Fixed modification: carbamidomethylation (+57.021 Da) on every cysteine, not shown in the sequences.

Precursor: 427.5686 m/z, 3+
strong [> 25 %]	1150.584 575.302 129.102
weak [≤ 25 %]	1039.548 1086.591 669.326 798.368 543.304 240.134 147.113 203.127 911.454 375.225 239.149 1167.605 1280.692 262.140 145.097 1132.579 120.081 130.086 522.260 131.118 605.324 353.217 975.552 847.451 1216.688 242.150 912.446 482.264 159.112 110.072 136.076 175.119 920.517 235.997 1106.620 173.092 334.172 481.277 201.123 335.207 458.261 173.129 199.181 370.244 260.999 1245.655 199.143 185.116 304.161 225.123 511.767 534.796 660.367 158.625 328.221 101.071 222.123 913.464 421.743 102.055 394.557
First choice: IQKLEFM[+15.9949]LDK
Probability correct: 99%
Monoisotopic mass: 1279.6846 Da
Precursor mass error: -0.5 ppm
Cleavages seen: 9 of 9
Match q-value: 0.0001
From protein: PDZ domain-containing protein 8 (PDZD8, Q8NEN9)
Protein positions: 1033-1042
Protein's organism: Homo sapiens
Observed mass: 1279.684 Da
Stretches of unproven order: none
Fragment ions: 101.071 immonium Q | 102.055 immonium E | 120.081 immonium F | 129.102 y1-H2O+ | 130.086 y1-NH3+ | 147.113 y1+ | 225.123 b2-NH3+ | 242.150 b2+ | 262.140 y2+ | 353.217 b3-NH3+ | 370.244 b3+ | 375.225 y3+ | 458.261 y4-CH4SO+ | 511.767 y8-NH3++ | 522.260 y4+ | 575.302 y9-H2O++ | 669.326 y5+ | 798.368 y6+ | 847.451 y7-CH4SO+ | 911.454 y7+ | 975.552 y8-CH4SO+ | 1039.548 y8+ | 1150.584 y9-NH3+ | 1167.605 y9+ | 1280.692 precursor+

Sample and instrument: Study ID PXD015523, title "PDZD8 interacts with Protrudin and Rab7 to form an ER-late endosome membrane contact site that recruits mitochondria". Derived from Homo sapiens. The sample: strain: HCT116; material: cells; treatment: DSP crosslinking; extract: immunoprecipitation, on-bead tryptic digest. Proteins were proteolysed with trypsin. Measurements were performed with Q Exactive Plus as the instrument. Processing: isotope clusters collapsed and converted to charge 1; other peaks left as measured.